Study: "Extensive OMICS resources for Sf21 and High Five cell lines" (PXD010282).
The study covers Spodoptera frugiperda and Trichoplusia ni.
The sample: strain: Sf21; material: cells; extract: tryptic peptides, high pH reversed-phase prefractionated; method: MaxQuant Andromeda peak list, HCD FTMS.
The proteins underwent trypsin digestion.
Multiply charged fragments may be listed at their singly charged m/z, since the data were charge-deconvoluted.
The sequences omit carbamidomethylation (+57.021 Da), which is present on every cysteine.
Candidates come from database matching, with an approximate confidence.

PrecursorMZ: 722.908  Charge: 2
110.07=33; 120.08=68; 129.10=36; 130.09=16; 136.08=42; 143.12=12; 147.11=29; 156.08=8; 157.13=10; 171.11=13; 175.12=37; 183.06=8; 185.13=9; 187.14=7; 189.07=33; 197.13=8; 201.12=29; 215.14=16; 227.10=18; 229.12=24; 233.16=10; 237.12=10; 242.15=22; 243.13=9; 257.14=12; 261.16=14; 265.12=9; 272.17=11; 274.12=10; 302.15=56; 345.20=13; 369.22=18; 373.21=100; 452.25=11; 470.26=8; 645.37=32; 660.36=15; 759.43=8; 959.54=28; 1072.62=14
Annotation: y1-H2O+ 129.10 | y1-NH3+ 130.09 | y1+ 147.11 | b2+ 189.07 | GLA internal 242.15 | b3+ 302.15 | y3+ 373.21 | y6+ 660.36 | y7+ 759.43 | y9+ 959.54
Best match: MGLAISLVSTVPEK
Chance of being right: 99%
Competing matches: n/a
Mods: none
Chemical formula: C64H113N15O20S
Matched intensity: 39%
Bond coverage: 7 of 13
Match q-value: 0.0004